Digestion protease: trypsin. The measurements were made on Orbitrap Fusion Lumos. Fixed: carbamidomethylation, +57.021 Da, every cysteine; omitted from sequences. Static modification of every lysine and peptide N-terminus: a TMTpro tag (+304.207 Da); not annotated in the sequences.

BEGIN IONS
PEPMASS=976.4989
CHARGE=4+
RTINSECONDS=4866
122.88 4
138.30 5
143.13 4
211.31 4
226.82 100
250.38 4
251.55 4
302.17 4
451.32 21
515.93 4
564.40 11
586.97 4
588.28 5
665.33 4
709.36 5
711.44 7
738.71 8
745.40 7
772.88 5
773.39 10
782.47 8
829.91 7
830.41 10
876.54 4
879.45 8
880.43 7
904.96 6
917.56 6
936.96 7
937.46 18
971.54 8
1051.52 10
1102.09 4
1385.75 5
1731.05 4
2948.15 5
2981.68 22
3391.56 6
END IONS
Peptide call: EAEGSHIM(+15.99)LGAQNVDLNLSGAFTGETSAAM(+15.99)LK, 90%
Molecular formula: C154[13C]14H274N40[15N]4O57S2; Calculated mass: 3901.9687 Da; Mass error: -0.6 ppm; Share of listed intensity explained: 24%; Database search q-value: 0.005; Measured neutral mass: 3901.966 Da; Order not shown by the fragments: E1-M8, L9-Q12, L16-A28
Annotated peaks: 451.32 [y1]; 564.40 [y2]; 830.41 [b13++ iso1]; 879.45 [b14++]; 782.47 [y4]; 829.91 [b13++]; 711.44 [y3]; 936.96 [b15++]; 772.88 [b12++]; 588.28 [b8++]